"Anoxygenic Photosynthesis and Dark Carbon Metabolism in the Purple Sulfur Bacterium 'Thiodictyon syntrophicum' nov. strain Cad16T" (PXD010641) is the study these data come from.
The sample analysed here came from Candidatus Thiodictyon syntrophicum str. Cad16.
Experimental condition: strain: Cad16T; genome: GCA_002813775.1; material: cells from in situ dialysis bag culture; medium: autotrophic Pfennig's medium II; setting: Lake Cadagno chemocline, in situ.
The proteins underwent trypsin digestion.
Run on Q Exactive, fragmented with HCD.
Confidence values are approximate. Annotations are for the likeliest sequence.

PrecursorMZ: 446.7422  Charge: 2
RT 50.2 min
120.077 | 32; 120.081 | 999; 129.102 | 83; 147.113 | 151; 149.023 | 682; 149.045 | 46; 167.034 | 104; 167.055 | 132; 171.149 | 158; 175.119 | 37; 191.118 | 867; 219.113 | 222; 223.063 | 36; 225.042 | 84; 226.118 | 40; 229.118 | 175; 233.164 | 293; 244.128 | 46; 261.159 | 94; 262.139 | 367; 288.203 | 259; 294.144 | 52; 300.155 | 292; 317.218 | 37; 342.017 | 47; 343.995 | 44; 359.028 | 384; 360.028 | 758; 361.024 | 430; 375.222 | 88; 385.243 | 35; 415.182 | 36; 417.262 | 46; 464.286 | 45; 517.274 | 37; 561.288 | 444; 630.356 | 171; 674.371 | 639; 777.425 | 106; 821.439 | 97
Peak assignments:
ion	m/z
y1	147.11
y2	262.14
y3	375.22
y5	561.29
y6	674.37
y7	821.44
b2	219.11
y1-18	129.10
y2-18	244.13
a2	191.12
ID internal	229.12
FI-28 internal	233.16
FI internal	261.16
IDA internal	300.16
DAID internal	415.18
imm. F	120.08
Proposed peptide: AFIDAIDK, 99%
Chemical formula: C41H65N9O13
Error: -0.4 ppm
Matched intensity: 56%
Bonds covered: 6 of 7
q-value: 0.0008
Taxon: Candidatus Thiodictyon
Precursor neutral mass: 891.470 Da
Residues the ladder does not order: D4-A5